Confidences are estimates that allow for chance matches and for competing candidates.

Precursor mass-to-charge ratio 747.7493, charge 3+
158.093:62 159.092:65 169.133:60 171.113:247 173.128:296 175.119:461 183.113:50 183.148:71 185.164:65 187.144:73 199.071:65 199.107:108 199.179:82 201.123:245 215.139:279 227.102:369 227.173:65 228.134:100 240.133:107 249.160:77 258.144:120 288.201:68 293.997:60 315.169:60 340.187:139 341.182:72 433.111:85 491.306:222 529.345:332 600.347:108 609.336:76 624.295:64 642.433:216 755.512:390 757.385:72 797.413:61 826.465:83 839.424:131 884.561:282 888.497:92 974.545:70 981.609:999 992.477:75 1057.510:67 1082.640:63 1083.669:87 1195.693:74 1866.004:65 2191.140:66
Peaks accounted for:
y1 +R 175.119
y2 +I 288.201
y4 +LQ 529.345
y5 +L 642.433
y6 +L 755.512
y7 +E 884.561
y8 +P 981.609
y8^2 491.306
y9 +T 1082.640
b2 +LG 171.113
b3 +S 258.144
b8 757.385
y1-NH3 158.093
b3-H2O 240.133
int(SL-CO) 173.128
int(SL-H2O) 183.113
int(TL-CO) 187.144
int(TP) 199.107
int(LL-CO) 199.179
int(SL) 201.123
int(TL) 215.139
int(PE) 227.102
int(LL) 227.173
int(GSLG) 315.169
int(PEL) 340.187
Putative peptide: LGSLGDVDSTTLTPELLLQIR
Estimated probability: 0.99
Mods: none | Calculated mass: 2240.2264 Da | Intensity explained: 75% | Cleavages seen: 11 of 20 | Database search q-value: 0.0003 | Protein match: Sec1 family domain-containing protein 2 (SCFD2, Q8WU76) | Location: 197-217 | Observed mass: 2240.226 Da | Residues whose order the peaks leave open: L1-G2, L4-D8, S9-L12, L18-Q19

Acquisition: The specimen is from Homo sapiens. Experimental condition: strain: HBLAK; material: cultured cells; genotype: empty vector control; health: benign urothelial; medium: CnT-Prime epithelial culture medium. Enzyme used for proteolysis: trypsin. The measurements used Q Exactive as the mass spectrometer and HCD for fragmentation.